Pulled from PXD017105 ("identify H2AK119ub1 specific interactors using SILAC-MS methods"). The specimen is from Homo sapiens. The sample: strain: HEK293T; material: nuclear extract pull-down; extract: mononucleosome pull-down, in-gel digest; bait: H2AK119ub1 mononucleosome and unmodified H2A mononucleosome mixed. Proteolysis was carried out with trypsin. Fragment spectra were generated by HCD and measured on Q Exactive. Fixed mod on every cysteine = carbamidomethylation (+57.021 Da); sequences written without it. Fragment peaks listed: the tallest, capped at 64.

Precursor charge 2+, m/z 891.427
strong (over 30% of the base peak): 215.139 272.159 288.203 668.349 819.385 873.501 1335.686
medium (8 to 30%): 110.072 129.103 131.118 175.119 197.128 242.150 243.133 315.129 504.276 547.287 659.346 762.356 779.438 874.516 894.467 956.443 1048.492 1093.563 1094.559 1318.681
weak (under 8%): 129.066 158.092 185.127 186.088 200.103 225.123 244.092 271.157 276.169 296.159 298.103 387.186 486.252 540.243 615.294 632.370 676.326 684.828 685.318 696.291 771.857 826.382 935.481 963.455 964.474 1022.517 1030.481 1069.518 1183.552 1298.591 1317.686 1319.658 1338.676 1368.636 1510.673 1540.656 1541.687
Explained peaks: Imm-H at 110.072, y1 at 185.127, b2-NH3 at 225.123, b2 at 242.150, int(GDA) at 244.092, y2 at 272.159, y3 at 387.186, y4 at 486.252, y5 at 615.294, y12-NH3^2 at 676.326, y12^2 at 684.828, b7-NH3 at 696.291, y6 at 762.356, y7 at 819.385, y15-NH3^2 at 826.382, y8 at 956.443, b9 at 963.455, y9 at 1069.518, y10 at 1183.552, y12 at 1368.636, b14 at 1510.673
Call: LQGDANNLHGFEVDSR(+10)
Confidence in the match: 0.99
Monoisotopic mass: 1780.8368 Da
Cleavages seen: 12 of 15
Protein match: DNA-directed RNA polymerases I, II, and III subunit RPABC3 (POLR2H, P52434)
Species: Homo sapiens
Observed mass: 1780.839 Da